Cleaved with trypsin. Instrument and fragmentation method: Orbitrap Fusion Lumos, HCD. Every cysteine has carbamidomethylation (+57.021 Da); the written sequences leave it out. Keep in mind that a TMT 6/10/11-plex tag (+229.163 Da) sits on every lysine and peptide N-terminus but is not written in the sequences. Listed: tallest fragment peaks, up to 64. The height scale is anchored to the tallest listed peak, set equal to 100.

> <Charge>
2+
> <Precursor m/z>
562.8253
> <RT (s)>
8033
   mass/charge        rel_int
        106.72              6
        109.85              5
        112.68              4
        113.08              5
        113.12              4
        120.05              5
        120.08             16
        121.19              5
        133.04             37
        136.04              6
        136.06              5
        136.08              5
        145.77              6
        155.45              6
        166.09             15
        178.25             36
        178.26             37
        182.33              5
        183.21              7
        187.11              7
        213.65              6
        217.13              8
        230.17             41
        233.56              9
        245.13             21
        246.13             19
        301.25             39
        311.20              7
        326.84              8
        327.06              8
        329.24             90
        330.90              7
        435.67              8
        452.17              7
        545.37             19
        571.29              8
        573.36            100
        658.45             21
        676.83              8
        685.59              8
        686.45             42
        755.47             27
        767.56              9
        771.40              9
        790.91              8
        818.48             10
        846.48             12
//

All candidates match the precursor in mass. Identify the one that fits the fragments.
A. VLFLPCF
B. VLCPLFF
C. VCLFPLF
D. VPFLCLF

Answer: D, VPFLCLF.

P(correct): 95%
Peak identities: 120.08 is immonium F | 133.04 is immonium C(cam) | 166.09 is y1 | 217.13 is int(PF-CO) | 230.17 is whole tag | 245.13 is int(PF) | 301.25 is a1 | 329.24 is b1 | 545.37 is a3 | 573.36 is b3 | 658.45 is a4 | 686.45 is b4 | 818.48 is a5 | 846.48 is b5